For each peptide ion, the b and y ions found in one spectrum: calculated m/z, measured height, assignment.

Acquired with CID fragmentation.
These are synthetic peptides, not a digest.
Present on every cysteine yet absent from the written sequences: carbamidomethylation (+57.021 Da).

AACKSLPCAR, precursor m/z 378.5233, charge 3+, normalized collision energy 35
123.582;1 = y2²⁺
143.081;108 = b2
175.119;7 = y1
203.597;1 = y3²⁺
216.107;3 = b4²⁺
246.156;41 = y2
252.123;999 = y4²⁺
259.623;8 = b5²⁺
303.112;74 = b3
308.665;28 = y5²⁺
316.165;229 = b6²⁺
352.181;13 = y6²⁺
364.692;43 = b7²⁺
406.187;141 = y3
416.229;132 = y7²⁺
431.207;36 = b4
444.707;19 = b8²⁺
480.225;5 = b9²⁺
496.244;904 = y8²⁺
503.239;696 = y4
518.239;30 = b5
531.763;170 = y9²⁺
616.324;5 = y5
631.323;258 = b6
703.356;15 = y6
728.376;1 = b7

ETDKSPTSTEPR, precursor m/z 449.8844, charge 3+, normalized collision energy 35
175.119;96 = y1
201.111;47 = y3²⁺
231.098;60 = b2
251.635;254 = y4²⁺
272.172;982 = y2
281.129;28 = b5²⁺
295.151;597 = y5²⁺
345.674;78 = y6²⁺
380.180;103 = b7²⁺
394.201;159 = y7²⁺
401.214;836 = y3
423.696;674 = b8²⁺
474.219;49 = b4
502.262;958 = y4
538.741;196 = b10²⁺
559.278;214 = y10²⁺
587.267;82 = b11²⁺
589.294;999 = y5
609.802;129 = y11²⁺
658.304;9 = b6
690.342;106 = y6
759.352;54 = b7
787.394;6 = y7
846.384;39 = b8
947.432;6 = b9

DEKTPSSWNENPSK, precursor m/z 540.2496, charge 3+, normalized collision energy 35
147.113;1 = y1
166.102;1 = y3²⁺
187.090;11 = b3²⁺
223.124;1 = y4²⁺
234.145;13 = y2
245.077;87 = b2
286.140;8 = b5²⁺
329.656;17 = b6²⁺
331.198;124 = y3
373.172;49 = b3
445.241;126 = y4
474.219;90 = b4
481.222;50 = y8²⁺
524.738;22 = y9²⁺
571.272;13 = b5
573.265;46 = y10²⁺
574.283;292 = y5
587.754;69 = b10²⁺
623.789;47 = y11²⁺
644.776;141 = b11²⁺
658.304;81 = b6
688.326;999 = y6
693.302;25 = b12²⁺
736.818;51 = b13²⁺
745.336;157 = b7
752.357;11 = y13²⁺
874.405;41 = y7
931.416;48 = b8
961.437;13 = y8
1045.458;6 = b9
1048.469;3 = y9
1145.522;1 = y10
1174.501;1 = b10
1246.570;1 = y11
1288.544;1 = b11
1385.597;1 = b12

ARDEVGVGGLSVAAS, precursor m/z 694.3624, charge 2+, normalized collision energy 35
228.146;11 = b2
248.124;23 = y3
343.172;14 = b3
347.193;22 = y4
364.190;2 = b7²⁺
421.212;3 = b9²⁺
434.225;54 = y5
472.215;43 = b4
477.754;12 = b10²⁺
521.270;41 = b11²⁺
571.283;311 = b5
604.330;40 = y7
606.323;507 = b13²⁺
628.305;145 = b6
641.841;999 = b14²⁺
661.352;232 = y8
727.373;485 = b7
760.420;22 = y9
784.395;78 = b8
817.441;144 = y10
841.416;39 = b9
916.510;32 = y11
954.500;236 = b10
1041.532;107 = b11
1045.552;13 = y12
1140.601;277 = b12
1160.579;12 = y13
1211.638;80 = b13
1282.675;2 = b14

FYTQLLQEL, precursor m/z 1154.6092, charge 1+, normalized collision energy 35
389.203;17 = y3
412.187;16 = b3
502.287;24 = y4
540.245;27 = b4
615.371;53 = y5
653.329;199 = b5
743.430;43 = y6
766.413;476 = b6
844.477;83 = y7
894.472;446 = b7
1007.541;18 = y8
1023.515;999 = b8

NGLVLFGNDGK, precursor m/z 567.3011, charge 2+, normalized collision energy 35
172.072;18 = b2
204.134;19 = y2
285.156;552 = b3
319.151;28 = y6²⁺
319.161;28 = y3
384.224;397 = b4
425.227;31 = y8²⁺
433.204;56 = y4
490.226;343 = y5
497.308;188 = b5
510.280;36 = y10²⁺
637.294;517 = y6
644.377;162 = b6
701.398;26 = b7
750.378;999 = y7
815.441;43 = b8
849.446;761 = y8
930.468;51 = b9
962.531;39 = y9
987.489;37 = b10
1019.552;5 = y10